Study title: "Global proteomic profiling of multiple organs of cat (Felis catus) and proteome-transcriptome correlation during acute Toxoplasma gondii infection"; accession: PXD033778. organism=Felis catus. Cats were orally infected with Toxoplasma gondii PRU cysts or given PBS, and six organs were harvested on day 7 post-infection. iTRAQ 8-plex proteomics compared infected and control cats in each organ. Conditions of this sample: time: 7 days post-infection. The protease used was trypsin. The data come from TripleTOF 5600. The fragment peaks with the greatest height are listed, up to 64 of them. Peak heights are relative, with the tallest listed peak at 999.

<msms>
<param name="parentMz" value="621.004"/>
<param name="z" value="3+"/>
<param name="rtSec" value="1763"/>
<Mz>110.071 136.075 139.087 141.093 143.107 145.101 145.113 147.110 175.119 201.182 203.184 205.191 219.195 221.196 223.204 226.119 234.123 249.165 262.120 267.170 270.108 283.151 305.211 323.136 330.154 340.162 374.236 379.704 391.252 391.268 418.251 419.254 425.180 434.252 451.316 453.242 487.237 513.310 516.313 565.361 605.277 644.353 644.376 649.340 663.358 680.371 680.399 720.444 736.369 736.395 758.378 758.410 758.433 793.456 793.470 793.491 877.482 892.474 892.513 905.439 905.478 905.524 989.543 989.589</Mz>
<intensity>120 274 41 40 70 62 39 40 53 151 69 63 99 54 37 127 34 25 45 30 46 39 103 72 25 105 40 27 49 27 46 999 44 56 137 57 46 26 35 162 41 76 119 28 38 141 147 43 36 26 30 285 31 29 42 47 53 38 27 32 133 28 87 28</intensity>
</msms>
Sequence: [iTRAQ8plex]-NPQNFYLDNK[iTRAQ8plex]
Certainty: 0.99
Also possible: none close
Molecular formula: C70[13C]14H129N21[15N]2O24
Theoretical neutral mass: 1859.9991 Da
Intensity explained: 56%
Bond coverage: 9 of 9
Species: Felis catus
Residues the ladder does not order: none
Matched peaks: 451.316 y1+ +K[iTRAQ8plex], 565.361 y2+ +N, 680.399 y3+ +D, 793.470 y4+ +L, 419.254 b1+ +[iTRAQ8plex]-N, 516.313 b2+ +P, 644.376 b3+ +Q, 758.410 b4+ +N, 905.478 b5+ +F, 663.358 y3-NH3+, 391.268 a1+, 877.482 a5+, 226.119 internal PQ, 234.123 internal NF-CO, 262.120 internal NF, 340.162 internal PQN, 425.180 internal NFY, 136.075 imm. Y, 305.211 whole tag